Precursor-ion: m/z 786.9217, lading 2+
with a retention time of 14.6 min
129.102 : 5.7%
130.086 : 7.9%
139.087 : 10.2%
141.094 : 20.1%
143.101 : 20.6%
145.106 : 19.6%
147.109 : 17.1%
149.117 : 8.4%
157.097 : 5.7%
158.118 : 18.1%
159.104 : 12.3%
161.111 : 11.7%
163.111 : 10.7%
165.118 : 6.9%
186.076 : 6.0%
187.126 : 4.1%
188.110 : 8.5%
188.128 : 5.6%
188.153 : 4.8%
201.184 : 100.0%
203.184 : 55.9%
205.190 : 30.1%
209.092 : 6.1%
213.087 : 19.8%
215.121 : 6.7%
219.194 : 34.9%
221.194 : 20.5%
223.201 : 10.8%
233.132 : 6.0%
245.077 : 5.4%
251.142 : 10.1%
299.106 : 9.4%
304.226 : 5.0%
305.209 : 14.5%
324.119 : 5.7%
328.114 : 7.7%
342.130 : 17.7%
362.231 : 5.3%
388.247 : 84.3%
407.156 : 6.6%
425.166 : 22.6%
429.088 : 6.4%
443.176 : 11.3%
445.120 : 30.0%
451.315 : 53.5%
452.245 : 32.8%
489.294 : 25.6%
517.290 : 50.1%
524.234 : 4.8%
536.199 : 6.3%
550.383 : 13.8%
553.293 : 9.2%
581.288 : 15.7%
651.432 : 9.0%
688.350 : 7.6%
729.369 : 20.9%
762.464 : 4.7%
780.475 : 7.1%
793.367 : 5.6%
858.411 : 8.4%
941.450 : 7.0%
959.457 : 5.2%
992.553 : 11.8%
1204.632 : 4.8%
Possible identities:
1. (itraq8)-M(ox)EPDETVK(itraq8) [99%]
Chemical formula: C53[13C]14H113N15[15N]2O23S | Calculated mass: 1571.8326 Da | Mass error: -2.4 ppm | Share of listed intensity explained: 25% | Bonds covered: 6 of 7 | Order not fixed by the main ion series: P3-D4
Peak annotations:
| m/z | ion |
|---|---|
| 451.315 | y1 |
| 550.383 | y2 |
| 651.432 | y3 |
| 780.475 | y4 |
| 992.553 | y6 |
| 452.245 | b1 |
| 581.288 | b2 |
| 793.367 | b4 |
| 762.464 | y4-H2O |
| 517.290 | b2-CH4SO |
| 729.369 | b4-CH4SO |
| 858.411 | b5-CH4SO |
| 959.457 | b6-CH4SO |
| 553.293 | a2 |
| 305.209 | whole tag |

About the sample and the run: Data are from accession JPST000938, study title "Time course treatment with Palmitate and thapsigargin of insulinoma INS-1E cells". The origin of the sample is Rattus rattus. Conditions of this sample: material: INS-1E insulinoma cells; strain: INS-1E. Peptides were produced with trypsin as the protease. Data were collected with HCD fragmentation on LTQ Orbitrap Velos.